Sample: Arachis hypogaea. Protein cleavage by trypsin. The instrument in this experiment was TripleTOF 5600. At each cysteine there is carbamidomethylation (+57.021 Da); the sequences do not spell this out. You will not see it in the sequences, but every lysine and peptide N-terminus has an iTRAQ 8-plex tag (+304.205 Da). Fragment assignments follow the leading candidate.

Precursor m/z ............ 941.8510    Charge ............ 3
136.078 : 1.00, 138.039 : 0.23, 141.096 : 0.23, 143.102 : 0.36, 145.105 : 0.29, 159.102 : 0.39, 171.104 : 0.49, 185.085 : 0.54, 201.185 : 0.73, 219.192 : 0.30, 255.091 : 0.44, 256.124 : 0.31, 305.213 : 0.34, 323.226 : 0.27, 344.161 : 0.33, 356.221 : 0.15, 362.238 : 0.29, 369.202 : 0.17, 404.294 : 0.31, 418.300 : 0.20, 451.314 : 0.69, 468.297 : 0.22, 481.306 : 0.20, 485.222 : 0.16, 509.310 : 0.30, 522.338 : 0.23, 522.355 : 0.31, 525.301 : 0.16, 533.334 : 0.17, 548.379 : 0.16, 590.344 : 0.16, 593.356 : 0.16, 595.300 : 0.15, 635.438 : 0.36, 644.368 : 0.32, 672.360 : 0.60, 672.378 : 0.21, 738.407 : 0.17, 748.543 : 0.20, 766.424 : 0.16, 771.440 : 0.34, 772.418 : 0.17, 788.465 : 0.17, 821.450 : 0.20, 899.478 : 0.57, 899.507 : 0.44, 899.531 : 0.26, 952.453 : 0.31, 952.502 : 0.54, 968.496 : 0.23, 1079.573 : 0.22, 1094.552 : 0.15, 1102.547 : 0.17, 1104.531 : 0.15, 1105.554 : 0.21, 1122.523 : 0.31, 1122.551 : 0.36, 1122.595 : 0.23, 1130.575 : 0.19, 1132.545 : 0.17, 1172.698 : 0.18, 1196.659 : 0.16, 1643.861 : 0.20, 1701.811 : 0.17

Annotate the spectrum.
- y1+ +K, 451.314
- y2+ +A, 522.355
- y3+ +I, 635.438
- y18+++, 772.418
- b1+ +G, 362.238
- b2+ +F, 509.310
- b3+ +Y, 672.360
- b4+ +V, 771.440
- b5+ +Q, 899.507
- b8+ +PTV, 1196.659
- b12+, 1643.861
- b7-H2O+, 1079.573
- a2+, 481.306
- a3+, 644.368
- immonium Y, 136.078
- tag ion, 305.213

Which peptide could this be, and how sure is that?
GFYVQPTVFSNVEDGMLIAK
ID confidence: 0.99